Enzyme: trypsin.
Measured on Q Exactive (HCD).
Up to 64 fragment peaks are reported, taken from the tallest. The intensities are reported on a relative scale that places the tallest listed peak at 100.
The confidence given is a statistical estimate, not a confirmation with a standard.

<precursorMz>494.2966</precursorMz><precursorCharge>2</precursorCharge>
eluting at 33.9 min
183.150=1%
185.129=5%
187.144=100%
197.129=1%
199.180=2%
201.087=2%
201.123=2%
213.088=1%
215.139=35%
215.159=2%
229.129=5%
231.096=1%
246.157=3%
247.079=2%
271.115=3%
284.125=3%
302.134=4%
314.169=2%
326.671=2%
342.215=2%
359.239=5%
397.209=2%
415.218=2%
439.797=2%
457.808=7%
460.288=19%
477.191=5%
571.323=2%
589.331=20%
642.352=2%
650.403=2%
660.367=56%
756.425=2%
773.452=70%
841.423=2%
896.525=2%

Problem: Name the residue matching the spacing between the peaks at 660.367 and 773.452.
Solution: Gap: 113.085 | Match: leucine or isoleucine (L/I) | Residue mass: 113.084

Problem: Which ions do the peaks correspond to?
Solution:
- y2, 246.16
- y3, 359.24
- y4, 460.29
- y5, 589.33
- y6, 660.37
- y7, 773.45
- b2, 215.14
- y2-NH3, 229.13
- y3-NH3, 342.22
- y5-H2O, 571.32
- y6-H2O, 642.35
- y7-NH3, 756.43
- b2-H2O, 197.13
- a2, 187.14
- int. LA, 185.13
- int. AE, 201.09
- int. ET-H2O, 213.09
- int. ET, 231.10
- int. AET-H2O, 284.13
- int. AET, 302.13
- int. LAE, 314.17
- int. LAET, 415.22

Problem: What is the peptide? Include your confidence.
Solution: TLLAETLAR
Estimated confidence: 99%
Alternative assignments: none

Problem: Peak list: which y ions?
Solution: y2, y3, y4, y5, y6 and y7.